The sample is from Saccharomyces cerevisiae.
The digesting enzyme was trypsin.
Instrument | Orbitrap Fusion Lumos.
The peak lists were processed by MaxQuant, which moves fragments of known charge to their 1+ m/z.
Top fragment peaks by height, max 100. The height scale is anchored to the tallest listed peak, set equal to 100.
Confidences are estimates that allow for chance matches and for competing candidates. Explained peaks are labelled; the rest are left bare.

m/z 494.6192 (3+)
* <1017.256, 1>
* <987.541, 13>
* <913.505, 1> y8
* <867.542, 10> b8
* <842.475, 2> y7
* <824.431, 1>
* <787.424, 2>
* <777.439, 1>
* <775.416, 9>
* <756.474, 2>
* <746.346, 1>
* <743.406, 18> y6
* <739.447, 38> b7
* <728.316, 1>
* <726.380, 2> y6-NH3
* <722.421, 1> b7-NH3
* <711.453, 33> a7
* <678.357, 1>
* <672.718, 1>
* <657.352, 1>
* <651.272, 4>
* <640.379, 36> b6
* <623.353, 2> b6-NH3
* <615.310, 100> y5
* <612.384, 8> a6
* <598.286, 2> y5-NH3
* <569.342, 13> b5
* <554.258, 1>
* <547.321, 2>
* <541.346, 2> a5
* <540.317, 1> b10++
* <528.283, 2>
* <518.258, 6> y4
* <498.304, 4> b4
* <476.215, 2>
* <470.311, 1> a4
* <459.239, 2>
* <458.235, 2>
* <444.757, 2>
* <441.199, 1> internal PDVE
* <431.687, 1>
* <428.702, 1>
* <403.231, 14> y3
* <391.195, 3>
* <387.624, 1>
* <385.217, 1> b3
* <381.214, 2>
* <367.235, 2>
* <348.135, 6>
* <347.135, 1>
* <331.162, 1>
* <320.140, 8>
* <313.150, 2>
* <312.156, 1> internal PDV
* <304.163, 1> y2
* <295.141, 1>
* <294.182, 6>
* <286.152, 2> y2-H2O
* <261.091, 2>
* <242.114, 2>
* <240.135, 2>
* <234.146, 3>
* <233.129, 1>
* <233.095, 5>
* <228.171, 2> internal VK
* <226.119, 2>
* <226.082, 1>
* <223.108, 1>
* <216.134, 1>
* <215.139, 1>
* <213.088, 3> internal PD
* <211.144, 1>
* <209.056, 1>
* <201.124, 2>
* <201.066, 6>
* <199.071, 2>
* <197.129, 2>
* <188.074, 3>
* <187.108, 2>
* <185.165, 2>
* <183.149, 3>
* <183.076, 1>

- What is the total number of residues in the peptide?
  13 residues in total.

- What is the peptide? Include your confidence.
  RDILAAVKPDVER (firm, 99%)

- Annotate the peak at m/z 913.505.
  The peak at m/z 913.505 comes from y8, that is, the last 8 residues (AVKPDVER), charge 1+.